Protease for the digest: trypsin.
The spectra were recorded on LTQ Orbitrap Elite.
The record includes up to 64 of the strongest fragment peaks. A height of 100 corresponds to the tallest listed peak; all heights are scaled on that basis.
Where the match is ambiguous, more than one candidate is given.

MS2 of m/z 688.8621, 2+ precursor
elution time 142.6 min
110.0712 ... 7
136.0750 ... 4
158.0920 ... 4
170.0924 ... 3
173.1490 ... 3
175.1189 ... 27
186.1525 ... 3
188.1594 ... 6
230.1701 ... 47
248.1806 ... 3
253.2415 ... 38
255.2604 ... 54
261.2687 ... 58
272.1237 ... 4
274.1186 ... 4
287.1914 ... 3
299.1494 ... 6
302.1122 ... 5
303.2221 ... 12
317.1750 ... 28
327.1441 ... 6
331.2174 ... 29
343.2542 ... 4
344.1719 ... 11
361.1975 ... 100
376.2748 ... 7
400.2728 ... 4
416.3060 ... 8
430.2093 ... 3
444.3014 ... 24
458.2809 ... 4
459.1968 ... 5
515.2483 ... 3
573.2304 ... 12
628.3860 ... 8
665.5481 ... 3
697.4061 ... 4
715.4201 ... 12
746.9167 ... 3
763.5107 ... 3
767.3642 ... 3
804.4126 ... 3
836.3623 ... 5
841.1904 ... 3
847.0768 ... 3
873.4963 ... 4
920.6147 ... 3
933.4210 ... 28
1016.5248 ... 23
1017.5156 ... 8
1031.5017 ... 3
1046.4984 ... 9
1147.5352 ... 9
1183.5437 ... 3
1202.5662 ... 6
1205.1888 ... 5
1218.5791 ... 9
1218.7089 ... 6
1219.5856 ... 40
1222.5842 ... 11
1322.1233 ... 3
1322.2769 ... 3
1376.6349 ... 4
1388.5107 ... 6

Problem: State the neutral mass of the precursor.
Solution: The calculation (m/z − 1.00728) × 2 returns 1375.710 Da.

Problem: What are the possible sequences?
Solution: (tmt)-TLPSSWDWR, probability 99%

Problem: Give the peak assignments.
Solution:
158.0920,y1-NH3
175.1189,y1
230.1701,intact tag
272.1237,internal-PSS
274.1186,internal-SW
302.1122,internal-WD
303.2221,a1
331.2174,b1
344.1719,y2-NH3
361.1975,y2
416.3060,a2
444.3014,b2
459.1968,y3-NH3
573.2304,internal-PSSWD
628.3860,b4
697.4061,b5-H2O
715.4201,b5
836.3623,y6
933.4210,y7
1016.5248,b7
1046.4984,y8